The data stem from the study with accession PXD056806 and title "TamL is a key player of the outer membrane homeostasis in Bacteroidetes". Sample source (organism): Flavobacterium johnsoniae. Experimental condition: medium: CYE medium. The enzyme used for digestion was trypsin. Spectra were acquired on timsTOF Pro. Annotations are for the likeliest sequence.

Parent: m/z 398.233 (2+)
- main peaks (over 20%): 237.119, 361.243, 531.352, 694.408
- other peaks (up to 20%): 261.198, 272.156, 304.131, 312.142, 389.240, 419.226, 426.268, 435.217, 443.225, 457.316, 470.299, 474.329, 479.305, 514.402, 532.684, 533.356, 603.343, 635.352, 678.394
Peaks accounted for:
- a2, 237.119
- b3-H2O, 304.131
- y3, 361.243
- b4, 435.217
- y4, 474.329
- y5, 531.352
- y6, 694.408
Peptide candidates:
1. TYGITLK - 0.99
Formula: C37H62N8O11
Monoisotopic mass: 794.4538 Da
Intensity explained: 62%
Organism: Flavobacterium johnsoniae